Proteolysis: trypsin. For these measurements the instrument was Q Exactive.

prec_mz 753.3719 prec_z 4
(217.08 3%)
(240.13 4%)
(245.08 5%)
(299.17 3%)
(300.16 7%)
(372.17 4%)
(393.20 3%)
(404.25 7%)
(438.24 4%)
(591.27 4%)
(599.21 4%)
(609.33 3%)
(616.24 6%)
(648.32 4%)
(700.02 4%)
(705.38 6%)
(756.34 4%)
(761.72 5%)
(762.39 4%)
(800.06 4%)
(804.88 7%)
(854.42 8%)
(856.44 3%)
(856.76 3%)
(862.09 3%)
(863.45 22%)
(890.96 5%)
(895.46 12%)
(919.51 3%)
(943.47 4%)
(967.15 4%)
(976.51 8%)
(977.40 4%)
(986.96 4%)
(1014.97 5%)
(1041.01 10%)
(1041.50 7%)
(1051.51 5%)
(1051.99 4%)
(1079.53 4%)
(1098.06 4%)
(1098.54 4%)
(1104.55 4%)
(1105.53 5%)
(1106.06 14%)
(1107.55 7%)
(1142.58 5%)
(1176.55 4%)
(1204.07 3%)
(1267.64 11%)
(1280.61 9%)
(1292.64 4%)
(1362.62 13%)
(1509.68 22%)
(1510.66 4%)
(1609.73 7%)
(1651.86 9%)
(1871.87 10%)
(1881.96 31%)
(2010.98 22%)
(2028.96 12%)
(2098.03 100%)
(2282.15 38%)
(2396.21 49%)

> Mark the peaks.
217.08 (int(SE)), 245.08 (int(DE)), 299.17 (int(NAL)), 300.16 (b3), 372.17 (int(WNA)), 404.25 (y3), 648.32 (y5), 700.02 (y17 3+), 762.39 (y12 2+), 863.45 (y7), 890.96 (y14 2+), 1041.01 (y17-NH3 2+), 1106.06 (y18 2+), 1267.64 (y10), 1651.86 (y13), 1881.96 (y15), 2010.98 (y16), 2098.03 (y17), 2282.15 (y19), 2396.21 (y20)

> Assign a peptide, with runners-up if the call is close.
LADEWNALSETEKQQYQISKEDKEK
Est. probability: 0.99

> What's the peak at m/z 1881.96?
That's y15 at m/z 1881.96, in other words the last 15 residues (TEKQQYQISKEDKEK), charge 1+.

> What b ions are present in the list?
b3.

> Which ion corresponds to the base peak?
Peak at m/z 2098.03, assigned y17: the last 17 residues (SETEKQQYQISKEDKEK), charge 1+.

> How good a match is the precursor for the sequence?
Referenced to the computed m/z of 753.3715, the error is +0.6 ppm.